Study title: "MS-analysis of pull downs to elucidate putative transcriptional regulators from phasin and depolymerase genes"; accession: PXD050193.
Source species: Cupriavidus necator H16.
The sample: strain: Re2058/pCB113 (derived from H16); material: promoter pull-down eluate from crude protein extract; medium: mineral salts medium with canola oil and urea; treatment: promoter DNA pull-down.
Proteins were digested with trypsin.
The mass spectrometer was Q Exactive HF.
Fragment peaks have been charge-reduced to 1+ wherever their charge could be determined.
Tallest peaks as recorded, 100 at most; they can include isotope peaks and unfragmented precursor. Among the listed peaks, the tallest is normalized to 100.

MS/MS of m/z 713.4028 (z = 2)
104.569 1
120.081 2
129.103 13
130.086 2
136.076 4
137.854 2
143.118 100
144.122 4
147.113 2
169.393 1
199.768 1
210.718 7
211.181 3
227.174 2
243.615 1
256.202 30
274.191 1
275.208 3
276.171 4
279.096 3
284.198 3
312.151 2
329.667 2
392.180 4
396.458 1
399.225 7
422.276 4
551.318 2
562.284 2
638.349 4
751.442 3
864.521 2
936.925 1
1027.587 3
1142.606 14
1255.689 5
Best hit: [Carbamidomethyl]-IIDYIISEFKK (confidence 85%); alternatively something else (confidence 15%)
Modified residues: carbamidomethylation on the N-terminus; Molecular formula: C68H108N14O19; Theoretical neutral mass: 1424.7915 Da; Error: -0.3 ppm; Matched intensity: 90%; Cleavages seen: 10 of 10; Protein: Chaperone protein DnaK (dnaK, Q0K757); Location: 237-247; Residues the ladder does not order: none
Explained peaks: 120.08: immonium F, 129.10: y1-18, 130.09: y1-17, 136.08: immonium Y, 143.12: a1, 144.12: a1 M+1, 147.11: y1, 227.17: int II, 256.20: a2, 275.21: y2, 276.17: int FK, 279.10: int DY, 284.20: b2, 392.18: int IDY, 399.23: b3, 422.28: y3, 551.32: y4, 562.28: b4, 638.35: y5, 751.44: y6, 864.52: y7, 1027.59: y8, 1142.61: y9, 1255.69: y10